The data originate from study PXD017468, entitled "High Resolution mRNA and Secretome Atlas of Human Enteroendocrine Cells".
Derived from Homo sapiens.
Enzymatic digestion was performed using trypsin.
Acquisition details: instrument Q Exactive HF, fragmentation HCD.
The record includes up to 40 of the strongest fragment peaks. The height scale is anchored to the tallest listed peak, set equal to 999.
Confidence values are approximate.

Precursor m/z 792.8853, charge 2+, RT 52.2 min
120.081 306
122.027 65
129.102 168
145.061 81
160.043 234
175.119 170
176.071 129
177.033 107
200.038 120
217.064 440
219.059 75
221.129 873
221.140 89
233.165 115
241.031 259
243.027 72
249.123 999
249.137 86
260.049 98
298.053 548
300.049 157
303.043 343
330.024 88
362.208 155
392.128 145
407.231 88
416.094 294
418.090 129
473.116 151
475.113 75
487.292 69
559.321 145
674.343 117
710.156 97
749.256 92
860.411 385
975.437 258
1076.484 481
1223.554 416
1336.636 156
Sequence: TFIFTDGEDEALAR 99%
Modified residues: none; Theoretical neutral mass: 1583.7468 Da; Error: +5.9 ppm; Share of listed intensity explained: 50%; Backbone bonds with an ion: 8 of 13; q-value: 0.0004; From protein: Beta-1,3-N-acetylglucosaminyltransferase lunatic fringe (LFNG, Q8NES3); Measured neutral mass: 1583.756 Da; Cleavage: one end was not made by the enzyme; Residues the ladder does not order: T1-F2, G7-E8, E10-A13
Annotation: 120.08 -> imm(F), 175.12 -> y1, 221.13 -> a2, 249.12 -> b2, 362.21 -> b3, 559.32 -> y5, 674.34 -> y6, 860.41 -> y8, 975.44 -> y9, 1076.48 -> y10, 1223.55 -> y11, 1336.64 -> y12